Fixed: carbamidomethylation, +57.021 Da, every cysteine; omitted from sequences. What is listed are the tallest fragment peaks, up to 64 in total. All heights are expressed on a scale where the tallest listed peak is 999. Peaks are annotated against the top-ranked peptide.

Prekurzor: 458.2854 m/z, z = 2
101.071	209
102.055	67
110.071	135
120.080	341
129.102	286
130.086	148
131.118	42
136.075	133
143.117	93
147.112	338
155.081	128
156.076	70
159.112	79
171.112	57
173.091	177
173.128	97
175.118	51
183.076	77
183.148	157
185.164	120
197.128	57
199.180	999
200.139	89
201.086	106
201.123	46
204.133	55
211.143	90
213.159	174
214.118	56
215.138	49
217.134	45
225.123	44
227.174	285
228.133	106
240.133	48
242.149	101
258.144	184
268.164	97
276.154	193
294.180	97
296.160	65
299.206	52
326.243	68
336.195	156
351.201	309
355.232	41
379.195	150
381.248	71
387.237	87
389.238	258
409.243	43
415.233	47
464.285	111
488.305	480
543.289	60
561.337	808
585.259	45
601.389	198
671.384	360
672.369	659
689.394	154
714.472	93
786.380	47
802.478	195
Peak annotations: 101.07: Imm-Q, 120.08: Imm-F, 129.10: y1-H2O, 130.09: y1-NH3, 143.12: int. IG-CO, 147.11: y1, 171.11: int. IG, 183.15: int. PI-CO, 199.18: a2, 211.14: int. PI, 227.17: b2, 242.15: int. IQ, 268.16: int. PIG, 294.18: y2, 351.20: y3, 355.23: b3, 415.23: int. PIGF, 464.29: y4, 561.34: y5, 672.37: y6-NH3, 689.39: y6, 802.48: y7
First choice: IIQPIGFK [99%]
Modified residues: none; Elemental formula: C45H74N10O10; Calculated monoisotopic mass: 914.5589 Da; Error: -2.9 ppm; Explained intensity: 55%; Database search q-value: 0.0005

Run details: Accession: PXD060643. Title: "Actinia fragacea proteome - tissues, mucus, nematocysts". The biological source of the sample is Actinia fragacea. The sample: extract: SDT buffer protein extract, trypsin digest. The protein sample was treated with trypsin for digestion. Spectra from Q Exactive HF, fragmentation method HCD.